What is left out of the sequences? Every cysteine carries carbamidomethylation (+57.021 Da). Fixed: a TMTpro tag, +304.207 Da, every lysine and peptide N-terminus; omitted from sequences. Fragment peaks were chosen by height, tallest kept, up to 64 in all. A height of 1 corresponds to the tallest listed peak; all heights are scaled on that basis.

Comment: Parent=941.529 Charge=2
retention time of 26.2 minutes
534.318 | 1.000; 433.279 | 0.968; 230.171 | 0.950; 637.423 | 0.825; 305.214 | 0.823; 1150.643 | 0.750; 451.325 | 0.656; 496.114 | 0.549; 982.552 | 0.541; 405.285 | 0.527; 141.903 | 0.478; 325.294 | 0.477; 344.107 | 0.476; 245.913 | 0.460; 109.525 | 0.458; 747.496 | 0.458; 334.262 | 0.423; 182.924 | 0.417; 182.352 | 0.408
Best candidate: QTPTPADTESVK
Posterior probability: 99%
Modifications: only the fixed ones
Theoretical neutral mass: 1881.0341 Da
Explained intensity: 37%
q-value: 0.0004
Protein match: Dystonin (Dst, Q91ZU6)
Protein positions: 4472-4483
Protein's organism: Mus musculus
Explained peaks: 451.325 -> y1+, 637.423 -> y3+, 982.552 -> y6+, 1150.643 -> y8+, 433.279 -> b1+, 405.285 -> a1+

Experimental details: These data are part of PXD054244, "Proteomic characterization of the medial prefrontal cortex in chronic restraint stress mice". Taxonomy: Mus musculus. Sample conditions: material: medial prefrontal cortex. Digested with trypsin. Instrument for these spectra: Orbitrap Fusion Lumos.